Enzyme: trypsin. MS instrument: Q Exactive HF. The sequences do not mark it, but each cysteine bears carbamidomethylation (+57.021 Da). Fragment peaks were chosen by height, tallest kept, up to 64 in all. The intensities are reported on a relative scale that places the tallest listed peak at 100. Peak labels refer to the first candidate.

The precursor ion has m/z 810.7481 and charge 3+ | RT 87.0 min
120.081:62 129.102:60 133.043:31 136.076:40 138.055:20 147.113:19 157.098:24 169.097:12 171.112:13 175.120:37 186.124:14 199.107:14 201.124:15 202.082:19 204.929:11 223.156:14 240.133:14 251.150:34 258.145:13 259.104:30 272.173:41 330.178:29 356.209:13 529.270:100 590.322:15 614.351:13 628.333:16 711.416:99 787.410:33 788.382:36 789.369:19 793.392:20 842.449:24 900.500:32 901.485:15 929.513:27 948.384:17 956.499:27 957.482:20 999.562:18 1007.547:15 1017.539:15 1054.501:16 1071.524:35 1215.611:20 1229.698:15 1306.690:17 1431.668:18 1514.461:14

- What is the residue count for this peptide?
  22 amino acid residues.

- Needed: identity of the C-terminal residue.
  The residue is arginine (R).

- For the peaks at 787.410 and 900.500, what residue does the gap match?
  gap=113.090; residue=leucine or isoleucine (L/I); residue mass=113.084

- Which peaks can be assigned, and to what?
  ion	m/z
y1 +R	175.120
y2 +P	272.173
y6	711.416
y6²⁺	356.209
y7 +M	842.449
y8 +N	956.499
y9 +D	1071.524
y12 +CSI	1431.668
b2 +NS	202.082
b8	787.410
b9 +L	900.500
b10 +V	999.562
y9-NH3	1054.501
parent²⁺	1215.611
F immonium	120.081
C(cam) immonium	133.043

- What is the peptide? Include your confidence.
  #1 NSFKGPGVLVCSIDNMPTQLPR - near certain

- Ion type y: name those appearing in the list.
  y1, y2, y6, y7, y8, y9 and y12.

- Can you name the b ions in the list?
  b2, b8, b9 and b10.

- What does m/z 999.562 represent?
  The peak at m/z 999.562 comes from b10, that is, the first 10 residues (NSFKGPGVLV), charge 1+.